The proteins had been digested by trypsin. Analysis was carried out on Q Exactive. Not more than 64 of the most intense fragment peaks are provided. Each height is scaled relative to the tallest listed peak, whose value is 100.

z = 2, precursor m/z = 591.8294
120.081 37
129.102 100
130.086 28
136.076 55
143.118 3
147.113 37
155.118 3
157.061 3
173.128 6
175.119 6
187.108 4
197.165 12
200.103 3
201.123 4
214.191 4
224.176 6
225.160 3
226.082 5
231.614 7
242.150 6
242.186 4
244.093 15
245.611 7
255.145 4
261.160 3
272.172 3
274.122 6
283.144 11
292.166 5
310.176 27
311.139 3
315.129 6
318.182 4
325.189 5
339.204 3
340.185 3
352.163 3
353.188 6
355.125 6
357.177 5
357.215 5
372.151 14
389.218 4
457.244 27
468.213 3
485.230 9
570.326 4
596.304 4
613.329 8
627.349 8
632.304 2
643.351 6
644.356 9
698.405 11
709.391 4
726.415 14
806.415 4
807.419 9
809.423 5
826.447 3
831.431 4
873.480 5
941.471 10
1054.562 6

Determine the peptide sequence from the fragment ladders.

The precursor at m/z 591.8294 with charge 2+ has a neutral mass of 1181.644 Da.

The y series goes from the C-terminus, and its starting value is water plus a proton (19.018):
y1 147.113: +128.095 = K
y2 310.176: +163.063 = Y
y3 457.244: +147.068 = F
y4 570.326: +113.082 = L/I
y5 627.349: +57.023 = G
y7 826.447: +199.098 = a gap (could be A + Q, in either order)
y8 941.471: +115.024 = D
y9 1054.562: +113.091 = L/I
MH+ exceeds the last y ion by 128.09, corresponding to K

The b series goes from the N-terminus, and its starting value is a proton (1.007):
b2 242.186: +241.179 = a gap (could be K + L/I, in either order)
b3 357.215: +115.029 = D
b 613.329: +256.114 = perhaps Q + Q
b 726.415: +113.086 = L/I
b 873.480: +147.065 = F
From the last b ion to the whole peptide (MH+, less water): 291.16 = a gap (could be K + Y, in either order)

From these steps alone: KLD<199.098>GLFYK. Any L could be I.

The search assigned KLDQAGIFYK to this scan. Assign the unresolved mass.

QA weighs 199.096, for the gap of 199.098.
The peptide's calculated mass is 1181.644 Da.

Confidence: confident
Peaks accounted for: y1 (147.11); y2 (310.18); y3 (457.24); y4 (570.33); y5 (627.35); y7 (826.45); y8 (941.47); y9 (1054.56); b2 (242.19); b3 (357.22); b6 (613.33); b7 (726.42); b8 (873.48); y1-H2O (129.10); y1-NH3 (130.09); y2-H2O (292.17); y7-NH3 (809.42); b2-H2O (224.18); b2-NH3 (225.16); b3-H2O (339.20); b3-NH3 (340.19); b6-NH3 (596.30); b7-NH3 (709.39); a2 (214.19); QA internal (200.10); AGI internal (242.15); DQ internal (244.09); IF internal (261.16); FY-CO internal (283.14); FY internal (311.14); DQA internal (315.13); GIF internal (318.18); LDQ internal (357.18); DQAG internal (372.15); AGIF internal (389.22); immonium F (120.08); immonium Y (136.08)